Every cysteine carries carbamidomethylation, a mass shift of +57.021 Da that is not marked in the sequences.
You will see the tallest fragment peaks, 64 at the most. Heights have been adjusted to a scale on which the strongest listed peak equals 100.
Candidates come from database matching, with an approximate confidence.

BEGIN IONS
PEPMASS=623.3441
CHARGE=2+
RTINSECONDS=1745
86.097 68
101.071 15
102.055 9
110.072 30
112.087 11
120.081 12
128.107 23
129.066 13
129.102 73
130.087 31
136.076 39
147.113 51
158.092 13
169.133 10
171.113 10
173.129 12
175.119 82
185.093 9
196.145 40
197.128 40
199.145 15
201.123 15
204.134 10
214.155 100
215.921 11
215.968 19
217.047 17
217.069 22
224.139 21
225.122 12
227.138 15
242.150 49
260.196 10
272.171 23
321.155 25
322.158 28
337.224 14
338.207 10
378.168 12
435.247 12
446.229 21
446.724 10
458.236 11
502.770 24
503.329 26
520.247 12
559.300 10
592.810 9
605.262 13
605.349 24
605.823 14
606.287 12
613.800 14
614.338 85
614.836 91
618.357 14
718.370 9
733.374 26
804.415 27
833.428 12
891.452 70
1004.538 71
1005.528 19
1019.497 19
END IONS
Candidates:
  QILSADDKTVR (confidence 0.99)
Modifications: none; Formula: C52H92N16O19; Calculated mass: 1244.6725 Da; Precursor mass error: +0.9 ppm; Bonds covered: 7 of 10; From protein: Serine-threonine kinase receptor-associated protein (Strap, Q9Z1Z2); Residues: 157-167; Taxon: Mus musculus
Annotation: 214.155: a2 | 614.836: prec-17^2 | 614.338: prec-18^2 | 175.119: y1 | 1004.538: y9 | 891.452: y8 | 86.097: imm(L/I) | 242.150: b2 | 804.415: y7 | 733.374: y6 | 503.329: y4 | 502.770: y9^2 | 446.229: y8^2 | 224.139: b2-18 | 201.123: LS internal | 101.071: a1 | 337.224: b3-18 | 618.357: y5 | 158.092: y1-17 | 225.122: b2-17 | 173.129: LS-28 internal | 112.087: imm(R-17) | 338.207: b3-17

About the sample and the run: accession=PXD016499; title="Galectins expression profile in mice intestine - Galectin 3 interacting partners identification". Sample species: Mus musculus. Recorded for this sample: strain: C57BL/6; material: jejunum enterocytes. The proteins underwent trypsin digestion. Peptides were fragmented with HCD.